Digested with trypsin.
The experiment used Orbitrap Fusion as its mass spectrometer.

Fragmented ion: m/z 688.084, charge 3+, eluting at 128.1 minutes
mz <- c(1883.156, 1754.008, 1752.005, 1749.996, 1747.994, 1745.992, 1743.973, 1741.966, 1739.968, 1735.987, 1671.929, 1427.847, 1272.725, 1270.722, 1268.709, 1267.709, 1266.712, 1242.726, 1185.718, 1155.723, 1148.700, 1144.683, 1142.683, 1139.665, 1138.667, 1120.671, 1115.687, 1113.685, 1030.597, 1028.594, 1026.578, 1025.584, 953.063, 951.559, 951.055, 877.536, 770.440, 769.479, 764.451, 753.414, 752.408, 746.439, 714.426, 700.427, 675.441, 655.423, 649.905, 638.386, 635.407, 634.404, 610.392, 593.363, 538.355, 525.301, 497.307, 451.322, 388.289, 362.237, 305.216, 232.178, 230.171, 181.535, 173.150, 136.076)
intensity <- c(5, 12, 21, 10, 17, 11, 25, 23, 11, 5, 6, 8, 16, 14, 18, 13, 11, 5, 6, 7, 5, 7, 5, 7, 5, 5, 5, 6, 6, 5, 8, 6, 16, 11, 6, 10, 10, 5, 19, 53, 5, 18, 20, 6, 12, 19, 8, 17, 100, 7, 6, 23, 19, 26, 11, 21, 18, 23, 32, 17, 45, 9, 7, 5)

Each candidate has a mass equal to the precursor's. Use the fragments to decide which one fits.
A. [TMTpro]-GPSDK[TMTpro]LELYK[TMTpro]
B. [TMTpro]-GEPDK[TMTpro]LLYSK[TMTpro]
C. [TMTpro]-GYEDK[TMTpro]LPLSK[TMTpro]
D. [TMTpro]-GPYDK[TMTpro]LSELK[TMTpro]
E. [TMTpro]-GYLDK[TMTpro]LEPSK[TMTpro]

[TMTpro]-GYLDK[TMTpro]LEPSK[TMTpro], labeled E. Compare the matched b and y ions: 2 for A, 3 for B, 5 for C, 2 for D and 16 for E.

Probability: 0.99
Fragment matches: 451.322: y(1), 538.355: y(2), 635.407: y(3), 764.451: y(4), 877.536: y(5), 655.423: y(6)++, 769.479: y(8)++, 362.237: b(1), 525.301: b(2), 638.386: b(3), 753.414: b(4), 1185.718: b(5), 593.363: b(5)++, 649.905: b(6)++, 1427.847: b(7), 714.426: b(7)++, 746.439: y(4)-H2O, 497.307: a(2), 610.392: a(3), 675.441: internal K[TMTpro]LE, 136.076: immonium Y, 305.216: cleaved tag